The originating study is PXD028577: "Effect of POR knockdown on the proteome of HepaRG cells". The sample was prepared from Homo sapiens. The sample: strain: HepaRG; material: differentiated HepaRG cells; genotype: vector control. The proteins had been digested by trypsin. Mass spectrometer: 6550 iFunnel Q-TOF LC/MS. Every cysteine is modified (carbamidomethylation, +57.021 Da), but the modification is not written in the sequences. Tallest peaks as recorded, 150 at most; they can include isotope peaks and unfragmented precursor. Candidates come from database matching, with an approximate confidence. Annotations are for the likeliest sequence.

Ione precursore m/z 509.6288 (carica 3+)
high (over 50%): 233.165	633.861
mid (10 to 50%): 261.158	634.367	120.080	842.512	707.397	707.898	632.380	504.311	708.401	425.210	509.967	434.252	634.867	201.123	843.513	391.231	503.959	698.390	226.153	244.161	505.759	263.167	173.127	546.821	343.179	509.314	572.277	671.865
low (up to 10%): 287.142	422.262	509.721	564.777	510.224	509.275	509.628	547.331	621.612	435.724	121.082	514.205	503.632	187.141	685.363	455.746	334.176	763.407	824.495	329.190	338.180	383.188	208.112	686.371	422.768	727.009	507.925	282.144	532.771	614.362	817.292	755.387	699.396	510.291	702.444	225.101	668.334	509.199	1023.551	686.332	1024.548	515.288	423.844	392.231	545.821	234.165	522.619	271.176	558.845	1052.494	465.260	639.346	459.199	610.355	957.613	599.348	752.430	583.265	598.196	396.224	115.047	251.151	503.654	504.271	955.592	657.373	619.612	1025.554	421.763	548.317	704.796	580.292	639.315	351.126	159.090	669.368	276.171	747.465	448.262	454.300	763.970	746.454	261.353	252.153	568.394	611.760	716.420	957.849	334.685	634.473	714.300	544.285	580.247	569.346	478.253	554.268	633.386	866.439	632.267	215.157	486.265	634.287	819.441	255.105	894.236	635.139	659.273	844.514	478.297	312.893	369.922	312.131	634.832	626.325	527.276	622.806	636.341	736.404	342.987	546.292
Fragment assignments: y2 at 244.16; y3 at 391.23; y4 at 504.31; y5 at 632.38; y7 at 842.51; y7 2+ at 421.76; y8 at 955.59; y8 2+ at 478.30; y9 2+ at 546.82; y11 2+ at 633.86; y12 2+ at 707.40; b2 at 261.16; b5 at 572.28; b6 at 685.36; b6 2+ at 343.18; b8 2+ at 448.26; b9 at 1023.55; y2-H2O at 226.15; y12-H2O 2+ at 698.39; b5-H2O at 554.27; b6-H2O 2+ at 334.18; a2 at 233.17; a5 at 544.29; a6 at 657.37; precursor-H2O 3+ at 503.63; precursor-NH3 3+ at 503.96; precursor 3+ at 509.63; int(HL) at 251.15; int(SSH) at 312.13; int(SHL) at 338.18; int(SSHL) at 425.21; int(FSSH) at 459.20; int(QLFP) at 486.27; int(PIQLF) at 599.35; imm F at 120.08; imm F iso1 at 121.08; y3 iso1 at 392.23; y5 iso1 at 633.39; y11 2+ iso1 at 634.37; y11 2+ iso2 at 634.87; b6 iso1 at 686.37; y12 2+ iso1 at 707.90; y12 2+ iso2 at 708.40; y7 iso1 at 843.51; y7 iso2 at 844.51; b9 iso1 at 1024.55; b9 iso2 at 1025.55
First choice: LFSSHLPIQLFPK (99%)
PTMs: none
Precursor error: -0.7 ppm
Share of listed intensity explained: 55%
Bond coverage: 9 of 12
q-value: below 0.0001
Neutral mass: 1525.865 Da